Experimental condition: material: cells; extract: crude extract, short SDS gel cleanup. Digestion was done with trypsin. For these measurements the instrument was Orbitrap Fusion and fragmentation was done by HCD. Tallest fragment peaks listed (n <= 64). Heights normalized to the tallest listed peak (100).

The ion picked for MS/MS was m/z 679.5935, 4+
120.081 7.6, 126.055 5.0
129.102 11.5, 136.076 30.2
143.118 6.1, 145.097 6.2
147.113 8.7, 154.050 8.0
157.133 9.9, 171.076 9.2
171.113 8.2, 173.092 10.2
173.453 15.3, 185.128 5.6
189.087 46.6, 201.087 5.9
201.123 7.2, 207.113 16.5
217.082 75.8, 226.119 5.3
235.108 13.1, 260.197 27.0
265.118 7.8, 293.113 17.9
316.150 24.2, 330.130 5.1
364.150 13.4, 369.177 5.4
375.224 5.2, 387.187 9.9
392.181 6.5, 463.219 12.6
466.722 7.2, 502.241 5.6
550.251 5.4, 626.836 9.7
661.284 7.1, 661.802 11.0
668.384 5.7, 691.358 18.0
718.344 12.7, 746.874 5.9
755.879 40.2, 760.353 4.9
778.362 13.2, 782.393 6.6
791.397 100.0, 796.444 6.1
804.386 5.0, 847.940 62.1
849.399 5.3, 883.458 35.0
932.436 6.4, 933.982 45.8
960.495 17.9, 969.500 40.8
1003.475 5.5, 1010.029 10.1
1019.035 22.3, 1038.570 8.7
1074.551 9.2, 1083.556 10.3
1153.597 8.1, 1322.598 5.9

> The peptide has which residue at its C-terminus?
Lysine [K].

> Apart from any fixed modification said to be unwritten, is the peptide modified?
The answer is no.

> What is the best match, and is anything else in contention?
SEVAYEVATAIAEEVDELQRHDIK
Probability: 99%

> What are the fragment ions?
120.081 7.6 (unknown), 126.055 5.0 (unknown)
129.102 11.5 (y1-H2O), 136.076 30.2 (immonium Y)
143.118 6.1 (internal VA-CO), 145.097 6.2 (internal AT-CO)
147.113 8.7 (y1), 154.050 8.0 (unknown)
157.133 9.9 (internal AI-CO), 171.076 9.2 (unknown)
171.113 8.2 (internal VA), 173.092 10.2 (internal AT)
173.453 15.3 (unknown), 185.128 5.6 (internal AI)
189.087 46.6 (a2), 201.087 5.9 (internal AE)
201.123 7.2 (unknown), 207.113 16.5 (internal AY-CO)
217.082 75.8 (b2), 226.119 5.3 (unknown)
235.108 13.1 (internal AY), 260.197 27.0 (y2)
265.118 7.8 (internal YE-CO), 293.113 17.9 (internal YE)
316.150 24.2 (b3), 330.130 5.1 (internal AEE)
364.150 13.4 (internal AYE), 369.177 5.4 (b4-H2O)
375.224 5.2 (y3), 387.187 9.9 (b4)
392.181 6.5 (internal YEV), 463.219 12.6 (internal EVAY)
466.722 7.2 (unknown), 502.241 5.6 (unknown)
550.251 5.4 (b5), 626.836 9.7 (y10 2+)
661.284 7.1 (b6-H2O), 661.802 11.0 (unknown)
668.384 5.7 (y5), 691.358 18.0 (y11 2+)
718.344 12.7 (unknown), 746.874 5.9 (y12-H2O 2+)
755.879 40.2 (y12 2+), 760.353 4.9 (b7-H2O)
778.362 13.2 (b7), 782.393 6.6 (y13-H2O 2+)
791.397 100.0 (y13 2+), 796.444 6.1 (y6)
804.386 5.0 (unknown), 847.940 62.1 (y14 2+)
849.399 5.3 (b8), 883.458 35.0 (y15 2+)
932.436 6.4 (b9-H2O), 933.982 45.8 (y16 2+)
960.495 17.9 (y17-H2O 2+), 969.500 40.8 (y17 2+)
1003.475 5.5 (b10-H2O), 1010.029 10.1 (y18-H2O 2+)
1019.035 22.3 (y18 2+), 1038.570 8.7 (y8)
1074.551 9.2 (y19-H2O 2+), 1083.556 10.3 (y19 2+)
1153.597 8.1 (y9), 1322.598 5.9 (unknown)

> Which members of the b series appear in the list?
b2, b3, b4, b5, b7 and b8.

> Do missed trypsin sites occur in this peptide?
After R20; 1 in total.

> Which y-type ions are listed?
y1, y2, y3, y5, y6, y8, y9, y10, y11, y12, y13, y14, y15, y16, y17, y18 and y19.